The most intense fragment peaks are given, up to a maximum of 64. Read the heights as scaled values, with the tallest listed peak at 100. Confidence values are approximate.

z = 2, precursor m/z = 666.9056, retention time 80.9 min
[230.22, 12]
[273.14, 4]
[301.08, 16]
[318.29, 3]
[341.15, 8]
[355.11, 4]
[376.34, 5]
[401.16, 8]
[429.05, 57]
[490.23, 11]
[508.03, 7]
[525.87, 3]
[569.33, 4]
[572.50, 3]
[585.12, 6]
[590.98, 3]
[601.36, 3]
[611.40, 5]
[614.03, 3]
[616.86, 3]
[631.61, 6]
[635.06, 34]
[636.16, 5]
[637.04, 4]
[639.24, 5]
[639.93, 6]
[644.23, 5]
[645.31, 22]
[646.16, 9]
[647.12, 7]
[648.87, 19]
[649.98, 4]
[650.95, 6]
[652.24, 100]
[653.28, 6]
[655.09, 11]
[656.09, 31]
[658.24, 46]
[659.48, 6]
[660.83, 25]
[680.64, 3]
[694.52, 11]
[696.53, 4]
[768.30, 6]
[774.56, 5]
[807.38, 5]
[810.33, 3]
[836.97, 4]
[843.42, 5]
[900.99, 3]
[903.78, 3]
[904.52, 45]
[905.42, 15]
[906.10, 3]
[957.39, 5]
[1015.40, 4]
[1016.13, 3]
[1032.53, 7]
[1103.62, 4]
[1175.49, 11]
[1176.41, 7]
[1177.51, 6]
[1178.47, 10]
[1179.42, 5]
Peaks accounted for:
  376.34 y1
  490.23 y2
  694.52 y4
  807.38 y5
  904.52 y6
  1032.53 y7
  301.08 b1
  429.05 b2
  639.24 b4
  696.53 b5
  843.42 b6
  957.39 b7
  273.14 a1
  401.16 a2
  658.24 precursor-H2O^2
  905.42 y6 iso1
Assignment: (tmt)-AQPLGFNK(tmt)
Reliability: very strong, 99%
Chemical formula: C56[13C]8H103N13[15N]2O15; Calculated mass: 1331.7967 Da; Explained intensity: 36%; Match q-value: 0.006

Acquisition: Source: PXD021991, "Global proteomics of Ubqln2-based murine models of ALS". Species listed for the study: Homo sapiens and Mus musculus. The sample: material: hippocampus; tmt channels: Ubqln2 knockout and wild type littermates mixed; method: TMT10-plex SPS-MS3, Orbitrap Fusion; fraction: 3. Enzyme used for proteolysis: trypsin. The fragments were produced by CID. The fragment scans are low resolution (about ±0.5 m/z).